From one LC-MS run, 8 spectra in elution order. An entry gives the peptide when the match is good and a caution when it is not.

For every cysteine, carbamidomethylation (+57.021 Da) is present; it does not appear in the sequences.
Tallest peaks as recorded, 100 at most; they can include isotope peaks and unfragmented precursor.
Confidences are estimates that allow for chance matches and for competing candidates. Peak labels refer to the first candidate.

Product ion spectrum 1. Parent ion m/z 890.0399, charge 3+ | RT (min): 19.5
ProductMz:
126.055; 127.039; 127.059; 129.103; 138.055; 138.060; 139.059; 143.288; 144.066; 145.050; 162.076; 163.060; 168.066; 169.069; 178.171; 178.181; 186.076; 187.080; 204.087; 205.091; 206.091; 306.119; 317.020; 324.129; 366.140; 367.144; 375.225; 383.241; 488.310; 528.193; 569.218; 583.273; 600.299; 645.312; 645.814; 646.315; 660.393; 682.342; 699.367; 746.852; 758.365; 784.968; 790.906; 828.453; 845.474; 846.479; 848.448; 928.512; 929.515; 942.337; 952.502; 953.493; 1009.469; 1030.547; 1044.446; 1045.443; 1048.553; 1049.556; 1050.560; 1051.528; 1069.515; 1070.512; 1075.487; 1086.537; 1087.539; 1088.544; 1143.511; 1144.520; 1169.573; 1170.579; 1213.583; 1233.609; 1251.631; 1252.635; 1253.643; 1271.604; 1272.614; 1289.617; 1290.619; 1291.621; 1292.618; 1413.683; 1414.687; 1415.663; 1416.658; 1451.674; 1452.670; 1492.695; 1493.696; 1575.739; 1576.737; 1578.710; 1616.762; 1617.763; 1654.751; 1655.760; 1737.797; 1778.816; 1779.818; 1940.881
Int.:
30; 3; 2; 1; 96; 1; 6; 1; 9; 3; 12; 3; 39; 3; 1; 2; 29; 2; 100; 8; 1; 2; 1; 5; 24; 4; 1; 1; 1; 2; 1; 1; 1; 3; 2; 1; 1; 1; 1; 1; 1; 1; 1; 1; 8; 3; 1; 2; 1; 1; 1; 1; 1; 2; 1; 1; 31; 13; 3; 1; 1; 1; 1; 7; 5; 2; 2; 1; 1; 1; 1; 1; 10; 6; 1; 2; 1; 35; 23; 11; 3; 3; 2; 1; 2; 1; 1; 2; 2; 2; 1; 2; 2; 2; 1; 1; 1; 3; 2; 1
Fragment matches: no ion series assigned
Candidate peptides: no confident match

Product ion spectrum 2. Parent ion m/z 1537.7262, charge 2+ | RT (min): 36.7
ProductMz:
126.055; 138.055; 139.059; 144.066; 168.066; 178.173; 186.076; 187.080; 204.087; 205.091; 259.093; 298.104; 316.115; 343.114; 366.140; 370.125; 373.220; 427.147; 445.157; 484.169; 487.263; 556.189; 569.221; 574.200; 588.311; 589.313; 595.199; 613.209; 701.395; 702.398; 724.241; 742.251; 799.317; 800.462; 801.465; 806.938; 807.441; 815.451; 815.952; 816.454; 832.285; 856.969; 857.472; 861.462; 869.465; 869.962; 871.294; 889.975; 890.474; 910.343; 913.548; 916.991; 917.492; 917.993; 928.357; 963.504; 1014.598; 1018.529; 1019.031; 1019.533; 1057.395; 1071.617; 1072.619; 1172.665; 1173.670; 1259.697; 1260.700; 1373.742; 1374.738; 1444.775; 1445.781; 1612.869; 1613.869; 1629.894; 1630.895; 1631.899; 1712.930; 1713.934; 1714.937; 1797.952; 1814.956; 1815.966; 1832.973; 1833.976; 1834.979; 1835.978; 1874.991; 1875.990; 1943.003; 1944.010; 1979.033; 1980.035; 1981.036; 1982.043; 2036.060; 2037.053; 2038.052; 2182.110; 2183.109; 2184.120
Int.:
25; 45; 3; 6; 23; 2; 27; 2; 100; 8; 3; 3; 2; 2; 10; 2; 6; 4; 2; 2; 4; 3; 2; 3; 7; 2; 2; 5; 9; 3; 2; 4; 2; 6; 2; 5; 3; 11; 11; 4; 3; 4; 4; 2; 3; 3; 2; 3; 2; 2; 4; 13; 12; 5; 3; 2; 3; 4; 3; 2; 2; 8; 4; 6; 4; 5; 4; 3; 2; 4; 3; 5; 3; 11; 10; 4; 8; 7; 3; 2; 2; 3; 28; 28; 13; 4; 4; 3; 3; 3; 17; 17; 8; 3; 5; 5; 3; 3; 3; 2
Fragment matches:
- oxonium HexNAc fragment, 138.055
- oxonium HexNAc fragment isotope, 139.059
- oxonium HexNAc fragment, 144.066
- oxonium HexNAc-2H2O, 168.066
- oxonium HexNAc-H2O, 186.076
- oxonium HexNAc-H2O isotope, 187.080
- oxonium HexNAc, 204.087
- oxonium HexNAc isotope, 205.091
- oxonium HexHexNAc, 366.140
- y3, 373.220
- y4, 487.263
- y5, 588.311
- y5 isotope, 589.313
- y6, 701.395
- y6 isotope, 702.398
- y7, 800.462
- y7 isotope, 801.465
- Y0^2, 815.451
- Y0^2 isotope, 815.952
- Y0^2 2nd isotope, 816.454
- y8, 913.548
- Y1^2, 916.991
- Y1^2 isotope, 917.492
- Y1^2 2nd isotope, 917.993
- y9, 1014.598
- Y2^2, 1018.529
- Y2^2 isotope, 1019.031
- Y2^2 2nd isotope, 1019.533
- y10, 1071.617
- y10 isotope, 1072.619
- y11, 1172.665
- y11 isotope, 1173.670
- y12, 1259.697
- y12 isotope, 1260.700
- y13, 1373.742
- y13 isotope, 1374.738
- y14, 1444.775
- y14 isotope, 1445.781
- Y0, 1629.894
- Y0 isotope, 1630.895
- Y0 2nd isotope, 1631.899
- Y1, 1832.973
- Y1 isotope, 1833.976
- Y1 2nd isotope, 1834.979
- Y1 3rd isotope, 1835.978
- Y1+Fuc, 1979.033
- Y1+Fuc isotope, 1980.035
- Y1+Fuc 2nd isotope, 1981.036
- Y1+Fuc 3rd isotope, 1982.043
- Y2, 2036.060
- Y2 isotope, 2037.053
- Y2 2nd isotope, 2038.052
- Y2+Fuc, 2182.110
- Y2+Fuc isotope, 2183.109
- Y2+Fuc 2nd isotope, 2184.120
Candidate peptides:
* GKAN(HexNAc4Hex3Fuc1)STGTLVITNPTR (highly likely)
Modified residues: an N-glycan of composition HexNAc4Hex3Fuc1 on N4
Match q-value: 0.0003
Taxon: Mus musculus

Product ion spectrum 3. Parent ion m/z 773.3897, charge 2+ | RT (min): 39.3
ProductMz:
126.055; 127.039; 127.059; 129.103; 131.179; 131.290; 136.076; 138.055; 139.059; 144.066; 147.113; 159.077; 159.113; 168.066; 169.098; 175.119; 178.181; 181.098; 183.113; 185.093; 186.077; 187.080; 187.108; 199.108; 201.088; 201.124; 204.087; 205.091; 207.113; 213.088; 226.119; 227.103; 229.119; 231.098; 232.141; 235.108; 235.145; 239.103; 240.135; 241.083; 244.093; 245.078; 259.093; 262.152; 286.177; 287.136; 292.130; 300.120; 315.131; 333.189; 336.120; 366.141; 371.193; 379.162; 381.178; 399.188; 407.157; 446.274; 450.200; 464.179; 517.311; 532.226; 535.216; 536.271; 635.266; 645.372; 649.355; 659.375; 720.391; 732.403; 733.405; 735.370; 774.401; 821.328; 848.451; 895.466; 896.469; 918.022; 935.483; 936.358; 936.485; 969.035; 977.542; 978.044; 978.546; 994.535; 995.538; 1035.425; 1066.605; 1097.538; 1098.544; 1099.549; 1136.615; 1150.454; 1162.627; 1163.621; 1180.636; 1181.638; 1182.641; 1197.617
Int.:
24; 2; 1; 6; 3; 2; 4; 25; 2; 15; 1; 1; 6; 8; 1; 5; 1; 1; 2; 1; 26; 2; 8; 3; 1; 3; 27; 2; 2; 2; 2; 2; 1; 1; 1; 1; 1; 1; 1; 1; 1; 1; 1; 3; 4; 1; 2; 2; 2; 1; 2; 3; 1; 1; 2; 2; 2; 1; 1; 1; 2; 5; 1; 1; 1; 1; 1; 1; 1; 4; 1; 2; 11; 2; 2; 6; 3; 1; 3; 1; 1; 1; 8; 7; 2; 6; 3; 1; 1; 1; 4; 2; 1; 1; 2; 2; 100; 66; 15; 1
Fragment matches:
- Imm-Y, 136.076
- oxonium HexNAc fragment, 138.055
- oxonium HexNAc fragment isotope, 139.059
- oxonium HexNAc fragment, 144.066
- internal TG, 159.077
- a2, 159.113
- oxonium HexNAc-2H2O, 168.066
- b2-H2O, 169.098
- y1, 175.119
- oxonium HexNAc-H2O, 186.077
- oxonium HexNAc-H2O isotope, 187.080
- b2, 187.108
- oxonium HexNAc, 204.087
- oxonium HexNAc isotope, 205.091
- y2, 232.141
- b3, 286.177
- internal SQA, 287.136
- y3, 333.189
- oxonium HexHexNAc, 366.141
- internal YSQ, 379.162
- y4, 446.274
- internal YSQA, 450.200
- y5, 517.311
- b5, 536.271
- y6, 645.372
- y7, 732.403
- y7 isotope, 733.405
- b7, 735.370
- b8, 848.451
- y8, 895.466
- y8 isotope, 896.469
- y9, 994.535
- y9 isotope, 995.538
- Y0, 1180.636
- Y0 isotope, 1181.638
- Y0 2nd isotope, 1182.641
Candidate peptides:
* SVVYSQAITGR plus O-linked sugar of composition HexNAc1Hex1 (+365.132 Da), site not determined (highly likely)

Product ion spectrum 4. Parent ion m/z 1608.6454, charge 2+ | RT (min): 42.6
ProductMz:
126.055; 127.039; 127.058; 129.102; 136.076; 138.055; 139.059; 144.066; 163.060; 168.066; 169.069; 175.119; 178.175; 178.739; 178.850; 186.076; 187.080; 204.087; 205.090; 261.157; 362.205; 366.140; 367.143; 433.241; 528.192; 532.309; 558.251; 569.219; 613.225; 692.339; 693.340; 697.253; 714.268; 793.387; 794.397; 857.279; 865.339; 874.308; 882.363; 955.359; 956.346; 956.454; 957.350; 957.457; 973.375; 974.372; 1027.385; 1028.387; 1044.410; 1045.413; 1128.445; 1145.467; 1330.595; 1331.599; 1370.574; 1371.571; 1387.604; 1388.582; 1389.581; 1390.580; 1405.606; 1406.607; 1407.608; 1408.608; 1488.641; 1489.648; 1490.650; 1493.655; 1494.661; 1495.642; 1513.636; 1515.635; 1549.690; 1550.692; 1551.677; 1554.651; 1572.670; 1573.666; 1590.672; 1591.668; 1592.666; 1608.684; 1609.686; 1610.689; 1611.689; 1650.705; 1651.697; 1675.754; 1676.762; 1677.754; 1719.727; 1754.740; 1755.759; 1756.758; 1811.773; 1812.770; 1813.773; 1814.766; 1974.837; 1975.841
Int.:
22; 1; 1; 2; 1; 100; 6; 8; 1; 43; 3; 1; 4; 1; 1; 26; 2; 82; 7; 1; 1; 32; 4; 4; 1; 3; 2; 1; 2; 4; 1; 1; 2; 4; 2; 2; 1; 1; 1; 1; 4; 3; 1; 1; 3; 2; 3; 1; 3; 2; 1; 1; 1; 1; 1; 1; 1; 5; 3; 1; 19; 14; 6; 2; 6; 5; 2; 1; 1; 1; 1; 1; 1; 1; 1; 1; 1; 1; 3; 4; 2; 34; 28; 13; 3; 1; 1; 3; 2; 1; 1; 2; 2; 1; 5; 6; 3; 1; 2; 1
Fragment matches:
- y1-H2O, 129.102
- Imm-Y, 136.076
- oxonium HexNAc fragment, 138.055
- oxonium HexNAc fragment isotope, 139.059
- oxonium HexNAc fragment, 144.066
- oxonium HexNAc-2H2O, 168.066
- oxonium HexNAc-2H2O isotope, 169.069
- oxonium HexNAc-H2O, 186.076
- oxonium HexNAc-H2O isotope, 187.080
- oxonium HexNAc, 204.087
- oxonium HexNAc isotope, 205.090
- y3, 362.205
- oxonium HexHexNAc, 366.140
- oxonium HexHexNAc isotope, 367.143
- y4, 433.241
- oxonium Hex2HexNAc, 528.192
- y5, 532.309
- b5, 613.225
- y6, 692.339
- y6 isotope, 693.340
- b6-NH3, 697.253
- b6, 714.268
- y7, 793.387
- y7 isotope, 794.397
- b7-NH3, 857.279
- b7, 874.308
- b8-NH3, 956.346
- y8, 956.454
- b8-NH3 isotope, 957.350
- y8 isotope, 957.457
- b8, 973.375
- b8 isotope, 974.372
- b9-NH3, 1027.385
- b9-NH3 isotope, 1028.387
- b9, 1044.410
- b9 isotope, 1045.413
- b10, 1145.467
- Y0, 1405.606
- Y0 isotope, 1406.607
- Y0 2nd isotope, 1407.608
- Y0 3rd isotope, 1408.608
- Y1+Fuc, 1754.740
- Y2, 1811.773
- Y2 isotope, 1812.770
- Y2 2nd isotope, 1813.773
- Y2 3rd isotope, 1814.766
Candidate peptides:
* DYGN(HexNAc5Hex4Fuc1)YTCVATNK as its M+1 isotope (highly likely)
Modified residues: an N-glycan of composition HexNAc5Hex4Fuc1 on N4
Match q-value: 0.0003

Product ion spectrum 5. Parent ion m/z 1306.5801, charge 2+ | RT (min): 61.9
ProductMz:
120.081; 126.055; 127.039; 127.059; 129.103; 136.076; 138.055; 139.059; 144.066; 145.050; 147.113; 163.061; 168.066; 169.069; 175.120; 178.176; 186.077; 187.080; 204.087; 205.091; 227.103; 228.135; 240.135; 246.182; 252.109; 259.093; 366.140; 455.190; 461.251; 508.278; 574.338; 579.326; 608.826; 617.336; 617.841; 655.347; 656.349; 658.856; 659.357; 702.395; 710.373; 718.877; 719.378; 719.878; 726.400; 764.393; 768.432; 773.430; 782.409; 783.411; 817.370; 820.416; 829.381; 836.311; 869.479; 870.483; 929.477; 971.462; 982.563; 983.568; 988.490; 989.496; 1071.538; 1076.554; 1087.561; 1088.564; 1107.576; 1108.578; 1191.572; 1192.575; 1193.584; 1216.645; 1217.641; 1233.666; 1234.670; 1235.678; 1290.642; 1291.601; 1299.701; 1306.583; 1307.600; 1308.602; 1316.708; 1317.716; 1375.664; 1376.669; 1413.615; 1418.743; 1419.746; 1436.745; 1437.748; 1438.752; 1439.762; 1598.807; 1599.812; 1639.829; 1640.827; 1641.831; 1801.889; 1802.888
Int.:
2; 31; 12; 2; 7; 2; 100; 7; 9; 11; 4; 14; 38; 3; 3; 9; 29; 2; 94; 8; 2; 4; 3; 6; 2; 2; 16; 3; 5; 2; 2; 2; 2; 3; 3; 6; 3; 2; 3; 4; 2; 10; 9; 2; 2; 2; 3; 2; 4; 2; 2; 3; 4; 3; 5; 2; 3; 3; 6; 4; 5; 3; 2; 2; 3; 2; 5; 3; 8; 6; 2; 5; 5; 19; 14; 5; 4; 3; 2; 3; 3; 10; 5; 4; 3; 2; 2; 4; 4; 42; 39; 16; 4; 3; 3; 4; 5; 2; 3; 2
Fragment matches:
- Imm-F, 120.081
- y1-H2O, 129.103
- oxonium HexNAc fragment, 138.055
- oxonium HexNAc fragment isotope, 139.059
- oxonium HexNAc fragment, 144.066
- y1, 147.113
- oxonium HexNAc-2H2O, 168.066
- oxonium HexNAc-2H2O isotope, 169.069
- oxonium HexNAc-H2O, 186.077
- oxonium HexNAc-H2O isotope, 187.080
- oxonium HexNAc, 204.087
- oxonium HexNAc isotope, 205.091
- internal NL, 228.135
- y2, 246.182
- b2, 252.109
- oxonium HexHexNAc, 366.140
- y4, 508.278
- b5, 579.326
- Y0^2, 617.336
- Y0^2 isotope, 617.841
- y5, 655.347
- y5 isotope, 656.349
- Y1^2, 718.877
- Y1^2 isotope, 719.378
- Y1^2 2nd isotope, 719.878
- b6, 726.400
- y6, 768.432
- Y2^2, 820.416
- y7, 869.479
- y7 isotope, 870.483
- b8-NH3, 971.462
- y8, 982.563
- y8 isotope, 983.568
- b8, 988.490
- b8 isotope, 989.496
- b9, 1087.561
- b9 isotope, 1088.564
- Y0, 1233.666
- Y0 isotope, 1234.670
- Y0 2nd isotope, 1235.678
- prec^2, 1306.583
- Y1, 1436.745
- Y1 isotope, 1437.748
- Y1 2nd isotope, 1438.752
- Y1 3rd isotope, 1439.762
- Y2, 1639.829
- Y2 isotope, 1640.827
- Y2 2nd isotope, 1641.831
- Y3, 1801.889
- Y3 isotope, 1802.888
Candidate peptides:
* HN(HexNAc2Hex6)LTIFFDVK (highly likely)
Modified residues: an N-glycan of composition HexNAc2Hex6 on N2
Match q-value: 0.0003

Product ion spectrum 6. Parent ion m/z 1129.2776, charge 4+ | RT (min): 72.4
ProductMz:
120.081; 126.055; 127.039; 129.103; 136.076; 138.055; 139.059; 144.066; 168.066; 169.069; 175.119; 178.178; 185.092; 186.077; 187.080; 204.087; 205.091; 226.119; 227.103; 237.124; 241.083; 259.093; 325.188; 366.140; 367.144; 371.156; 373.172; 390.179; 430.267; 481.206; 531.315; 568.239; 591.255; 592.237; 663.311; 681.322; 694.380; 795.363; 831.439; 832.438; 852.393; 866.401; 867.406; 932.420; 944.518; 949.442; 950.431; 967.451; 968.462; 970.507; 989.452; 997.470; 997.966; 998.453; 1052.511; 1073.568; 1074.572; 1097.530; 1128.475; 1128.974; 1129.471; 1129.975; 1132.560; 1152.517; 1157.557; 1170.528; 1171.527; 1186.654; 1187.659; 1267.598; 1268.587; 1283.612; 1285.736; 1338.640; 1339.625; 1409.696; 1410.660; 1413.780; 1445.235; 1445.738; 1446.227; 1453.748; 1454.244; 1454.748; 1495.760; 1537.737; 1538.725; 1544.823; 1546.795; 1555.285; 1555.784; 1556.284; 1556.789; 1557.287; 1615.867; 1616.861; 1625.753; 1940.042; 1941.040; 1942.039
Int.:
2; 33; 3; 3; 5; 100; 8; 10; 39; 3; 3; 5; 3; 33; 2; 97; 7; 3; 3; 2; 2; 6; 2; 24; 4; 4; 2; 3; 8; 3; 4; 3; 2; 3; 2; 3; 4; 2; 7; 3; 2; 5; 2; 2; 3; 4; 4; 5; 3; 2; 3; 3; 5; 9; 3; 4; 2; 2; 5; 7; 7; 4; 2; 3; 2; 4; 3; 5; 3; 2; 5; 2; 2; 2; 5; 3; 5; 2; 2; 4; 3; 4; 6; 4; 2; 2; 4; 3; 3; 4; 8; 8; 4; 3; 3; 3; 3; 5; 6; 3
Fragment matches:
- y1-H2O, 129.103
- Imm-Y, 136.076
- oxonium HexNAc fragment, 138.055
- oxonium HexNAc fragment isotope, 139.059
- oxonium HexNAc fragment, 144.066
- oxonium HexNAc-2H2O, 168.066
- oxonium HexNAc-2H2O isotope, 169.069
- internal PS, 185.092
- oxonium HexNAc-H2O, 186.077
- oxonium HexNAc-H2O isotope, 187.080
- oxonium HexNAc, 204.087
- oxonium HexNAc isotope, 205.091
- internal PQ, 226.119
- internal PQV, 325.188
- oxonium HexHexNAc, 366.140
- oxonium HexHexNAc isotope, 367.144
- y4, 430.267
- b4, 481.206
- y5, 531.315
- b5, 568.239
- b6-H2O, 663.311
- b6, 681.322
- y6, 694.380
- b7, 795.363
- y7, 831.439
- y7 isotope, 832.438
- b8, 866.401
- b8 isotope, 867.406
- y8, 944.518
- b9-H2O, 949.442
- b9-NH3, 950.431
- b9, 967.451
- b9 isotope, 968.462
- y9, 1073.568
- y9 isotope, 1074.572
- y10, 1186.654
- y10 isotope, 1187.659
- y12, 1413.780
- Y0^2, 1453.748
- Y0^2 isotope, 1454.244
- Y0^2 2nd isotope, 1454.748
- y13, 1544.823
- Y1^2, 1555.285
- Y1^2 isotope, 1555.784
- Y1^2 2nd isotope, 1556.284
- Y1^2 3rd isotope, 1556.789
- y14, 1615.867
- y14 isotope, 1616.861
- y17, 1940.042
- y17 isotope, 1941.040
- y17 2nd isotope, 1942.039
Candidate peptides:
* VDHESLNATPQVAMQVLEIHYTPSVK carrying about 1607 Da of N-glycan of unsettled composition, taking the precursor as the M+1 isotope peak (highly likely)

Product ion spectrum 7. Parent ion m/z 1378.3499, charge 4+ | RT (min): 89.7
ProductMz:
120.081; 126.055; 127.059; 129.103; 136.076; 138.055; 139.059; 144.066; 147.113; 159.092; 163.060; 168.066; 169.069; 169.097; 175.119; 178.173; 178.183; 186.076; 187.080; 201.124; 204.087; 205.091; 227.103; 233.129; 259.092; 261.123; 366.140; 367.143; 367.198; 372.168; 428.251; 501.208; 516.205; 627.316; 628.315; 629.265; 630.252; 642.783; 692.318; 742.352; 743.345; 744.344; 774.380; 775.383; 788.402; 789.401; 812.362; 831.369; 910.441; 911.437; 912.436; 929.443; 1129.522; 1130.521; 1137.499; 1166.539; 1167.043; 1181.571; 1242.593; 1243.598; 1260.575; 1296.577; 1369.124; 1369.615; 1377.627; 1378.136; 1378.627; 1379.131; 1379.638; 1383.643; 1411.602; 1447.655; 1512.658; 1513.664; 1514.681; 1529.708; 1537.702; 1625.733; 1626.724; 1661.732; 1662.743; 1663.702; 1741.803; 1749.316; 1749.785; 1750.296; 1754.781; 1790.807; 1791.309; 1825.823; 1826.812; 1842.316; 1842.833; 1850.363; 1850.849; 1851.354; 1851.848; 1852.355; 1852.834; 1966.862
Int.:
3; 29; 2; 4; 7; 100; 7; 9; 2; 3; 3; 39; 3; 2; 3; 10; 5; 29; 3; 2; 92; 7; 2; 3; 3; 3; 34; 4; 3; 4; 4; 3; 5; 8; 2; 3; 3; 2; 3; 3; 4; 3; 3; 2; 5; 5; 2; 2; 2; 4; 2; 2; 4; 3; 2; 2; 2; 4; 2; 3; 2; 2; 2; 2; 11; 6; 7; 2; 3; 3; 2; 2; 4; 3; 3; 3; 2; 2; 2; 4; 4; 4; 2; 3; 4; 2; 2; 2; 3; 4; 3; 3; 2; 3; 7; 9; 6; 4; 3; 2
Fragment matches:
- Imm-F, 120.081
- y1-H2O, 129.103
- Imm-Y, 136.076
- oxonium HexNAc fragment, 138.055
- oxonium HexNAc fragment isotope, 139.059
- oxonium HexNAc fragment, 144.066
- y1, 147.113
- oxonium HexNAc-2H2O, 168.066
- oxonium HexNAc-2H2O isotope, 169.069
- internal PA, 169.097
- oxonium HexNAc-H2O, 186.076
- oxonium HexNAc-H2O isotope, 187.080
- internal SI, 201.124
- oxonium HexNAc, 204.087
- oxonium HexNAc isotope, 205.091
- internal PY-CO, 233.129
- internal PY, 261.123
- oxonium HexHexNAc, 366.140
- oxonium HexHexNAc isotope, 367.143
- y3, 367.198
- b4, 516.205
- y5, 627.316
- y5 isotope, 628.315
- b11^2, 642.783
- b12^2, 692.318
- y6, 774.380
- y6 isotope, 775.383
- b14^2, 831.369
- b10, 1137.499
- y9, 1181.571
- y10, 1296.577
- b12, 1383.643
- b13, 1514.681
- b14, 1661.732
- b14 isotope, 1662.743
- Y1^2, 1850.363
Candidate peptides:
* RDEDAENLGHFVMFPANGSIDLMYFPYYGK carrying about 2013 Da of N-glycan of unsettled composition, taking the precursor as the M+1 isotope peak (highly likely)

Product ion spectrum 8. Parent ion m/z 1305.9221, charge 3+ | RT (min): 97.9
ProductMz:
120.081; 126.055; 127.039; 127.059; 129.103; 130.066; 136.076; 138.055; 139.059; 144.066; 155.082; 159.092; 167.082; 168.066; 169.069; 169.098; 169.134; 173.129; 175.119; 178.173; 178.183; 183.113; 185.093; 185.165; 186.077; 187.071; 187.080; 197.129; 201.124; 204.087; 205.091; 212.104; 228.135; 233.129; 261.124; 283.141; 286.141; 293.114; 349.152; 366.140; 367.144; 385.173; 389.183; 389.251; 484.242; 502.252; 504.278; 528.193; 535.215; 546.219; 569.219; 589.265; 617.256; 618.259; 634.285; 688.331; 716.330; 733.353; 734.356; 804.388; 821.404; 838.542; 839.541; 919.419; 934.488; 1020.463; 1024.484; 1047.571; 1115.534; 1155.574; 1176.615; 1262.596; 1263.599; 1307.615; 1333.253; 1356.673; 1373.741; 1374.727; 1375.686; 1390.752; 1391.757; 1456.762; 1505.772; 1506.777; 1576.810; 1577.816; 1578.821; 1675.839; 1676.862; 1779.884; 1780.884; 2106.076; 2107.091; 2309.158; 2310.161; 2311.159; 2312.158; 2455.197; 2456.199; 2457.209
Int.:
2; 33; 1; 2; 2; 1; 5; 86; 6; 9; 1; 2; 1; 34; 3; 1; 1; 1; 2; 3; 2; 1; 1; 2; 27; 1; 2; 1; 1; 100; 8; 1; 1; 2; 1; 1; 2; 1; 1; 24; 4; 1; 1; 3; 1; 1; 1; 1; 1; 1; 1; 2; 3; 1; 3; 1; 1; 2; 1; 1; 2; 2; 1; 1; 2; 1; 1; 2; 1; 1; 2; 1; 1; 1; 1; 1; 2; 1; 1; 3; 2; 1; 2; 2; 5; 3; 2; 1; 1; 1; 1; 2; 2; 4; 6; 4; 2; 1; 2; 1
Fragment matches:
- a2, 129.103
- Imm-Y, 136.076
- oxonium HexNAc fragment, 138.055
- oxonium HexNAc fragment isotope, 139.059
- oxonium HexNAc fragment, 144.066
- oxonium HexNAc-2H2O, 168.066
- oxonium HexNAc-2H2O isotope, 169.069
- y1, 175.119
- oxonium HexNAc-H2O, 186.077
- internal GE, 187.071
- oxonium HexNAc-H2O isotope, 187.080
- oxonium HexNAc, 204.087
- oxonium HexNAc isotope, 205.091
- internal IN, 228.135
- b3, 286.141
- internal EY, 293.114
- internal YNA, 349.152
- oxonium HexHexNAc, 366.140
- oxonium HexHexNAc isotope, 367.144
- y3, 389.251
- y4, 504.278
- oxonium Hex2HexNAc, 528.193
- b5-NH3, 546.219
- b6-NH3, 617.256
- b6-NH3 isotope, 618.259
- b6, 634.285
- b7-NH3, 716.330
- b7, 733.353
- b7 isotope, 734.356
- b9, 919.419
- b12, 1262.596
- b12 isotope, 1263.599
- y12, 1373.741
- b13, 1375.686
- Y0, 2106.076
- Y0 isotope, 2107.091
- Y1, 2309.158
- Y1 isotope, 2310.161
- Y1 2nd isotope, 2311.159
- Y1 3rd isotope, 2312.158
Candidate peptides:
* VGEYNAVADTLEIINDTIR, glycosylated (about 1810 Da of glycan, composition uncertain) (highly likely)

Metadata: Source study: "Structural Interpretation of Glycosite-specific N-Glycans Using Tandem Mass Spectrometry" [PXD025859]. Experimental condition: organism: Mus musculus; material: brain; treatment: sialidase. Proteins were proteolysed with trypsin. Acquisition details: instrument Orbitrap Fusion Lumos, fragmentation HCD.